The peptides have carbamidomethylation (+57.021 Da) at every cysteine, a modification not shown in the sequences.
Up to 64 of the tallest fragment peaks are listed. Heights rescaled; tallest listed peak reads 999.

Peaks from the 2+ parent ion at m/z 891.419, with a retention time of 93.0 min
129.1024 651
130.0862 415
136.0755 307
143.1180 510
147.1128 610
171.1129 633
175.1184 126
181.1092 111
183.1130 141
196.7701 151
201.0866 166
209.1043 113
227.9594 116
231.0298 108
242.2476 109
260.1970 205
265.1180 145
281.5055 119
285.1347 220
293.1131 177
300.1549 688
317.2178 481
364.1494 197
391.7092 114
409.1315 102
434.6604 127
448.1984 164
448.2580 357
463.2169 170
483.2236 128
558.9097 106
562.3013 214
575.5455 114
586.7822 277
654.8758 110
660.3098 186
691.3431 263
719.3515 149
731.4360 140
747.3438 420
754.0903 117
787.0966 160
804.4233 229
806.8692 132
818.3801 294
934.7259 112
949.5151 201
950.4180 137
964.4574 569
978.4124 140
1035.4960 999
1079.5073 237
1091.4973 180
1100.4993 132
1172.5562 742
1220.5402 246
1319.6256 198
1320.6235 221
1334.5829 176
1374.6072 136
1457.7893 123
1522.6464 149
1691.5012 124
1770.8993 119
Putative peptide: VAEYFHACLENMGLK, probability 99%
Modified residues: only the fixed ones
Chemical formula: C79H120N20O23S2
Calculated monoisotopic mass: 1780.8277 Da
Explained intensity: 78%
Cleavages seen: 13 of 14
Observed mass: 1780.823 Da
Order taken from the database: V1-A2
Annotated peaks:
129.1024 651 y1-H2O
130.0862 415 y1-NH3
136.0755 307 imm(Y)
143.1180 510 a2
147.1128 610 y1
171.1129 633 b2
175.1184 126 ?
181.1092 111 int. HA-CO
183.1130 141 ?
196.7701 151 ?
201.0866 166 int. AE
209.1043 113 int. HA
227.9594 116 ?
231.0298 108 ?
242.2476 109 ?
260.1970 205 y2
265.1180 145 int. EY-CO
281.5055 119 ?
285.1347 220 int. FH
293.1131 177 int. EY
300.1549 688 b3
317.2178 481 y3
364.1494 197 int. AEY
391.7092 114 ?
409.1315 102 ?
434.6604 127 ?
448.1984 164 int. YFH
448.2580 357 y4
463.2169 170 b4
483.2236 128 ?
558.9097 106 ?
562.3013 214 y5
575.5455 114 ?
586.7822 277 y10^2
654.8758 110 ?
660.3098 186 y11^2
691.3431 263 y6
719.3515 149 a6
731.4360 140 ?
747.3438 420 b6
754.0903 117 ?
787.0966 160 ?
804.4233 229 y7
806.8692 132 ?
818.3801 294 b7
934.7259 112 ?
949.5151 201 ?
950.4180 137 a8
964.4574 569 y8
978.4124 140 b8
1035.4960 999 y9
1079.5073 237 ?
1091.4973 180 b9
1100.4993 132 ?
1172.5562 742 y10
1220.5402 246 b10
1319.6256 198 y11
1320.6235 221 y11 13C
1334.5829 176 b11
1374.6072 136 ?
1457.7893 123 ?
1522.6464 149 b13
1691.5012 124 ?
1770.8993 119 ?

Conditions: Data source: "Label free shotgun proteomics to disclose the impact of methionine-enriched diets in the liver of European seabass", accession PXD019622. Sampled organism(s): Dicentrarchus labrax. Sample conditions: material: liver; time: 85 days of feeding. Proteins were subjected to digestion with trypsin. The mass spectrometer was Q Exactive.